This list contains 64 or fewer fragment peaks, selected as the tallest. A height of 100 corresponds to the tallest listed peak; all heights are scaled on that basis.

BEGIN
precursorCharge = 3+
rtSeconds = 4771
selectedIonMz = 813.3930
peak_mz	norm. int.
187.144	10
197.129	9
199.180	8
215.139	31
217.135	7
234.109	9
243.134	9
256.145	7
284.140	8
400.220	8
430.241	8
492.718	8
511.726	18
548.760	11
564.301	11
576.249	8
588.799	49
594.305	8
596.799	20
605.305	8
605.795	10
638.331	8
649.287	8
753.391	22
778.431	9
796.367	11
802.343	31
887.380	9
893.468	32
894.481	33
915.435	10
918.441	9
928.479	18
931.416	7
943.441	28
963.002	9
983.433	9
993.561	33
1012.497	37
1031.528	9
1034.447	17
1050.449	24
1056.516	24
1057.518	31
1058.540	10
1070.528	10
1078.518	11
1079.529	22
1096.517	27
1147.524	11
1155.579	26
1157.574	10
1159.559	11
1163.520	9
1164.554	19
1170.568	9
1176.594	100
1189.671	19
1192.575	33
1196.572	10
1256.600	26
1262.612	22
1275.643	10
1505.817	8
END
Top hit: M(+31.99)HITLC(+57.02)DFIVPWDTLSTTQK
Match probability: 35%
Also possible: anything else (confidence 65%)
Observed mass: 2437.157 Da
Peak identities: 564.301 [y5] | 588.799 [y10^2] | 638.331 [y11^2] | 778.431 [y7] | 893.468 [y8] | 1050.449 [b8] | 1079.529 [y9] | 1159.559 [y10-NH3] | 1163.520 [b9] | 1176.594 [y10] | 1262.612 [b10] | 1275.643 [y11]

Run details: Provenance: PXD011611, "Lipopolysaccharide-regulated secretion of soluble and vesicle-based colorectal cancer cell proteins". Species sampled: Homo sapiens. Conditions of this sample: health: colorectal cancer. The protein sample was treated with trypsin for digestion. The mass spectrometer used was Q Exactive, with HCD as the fragmentation method.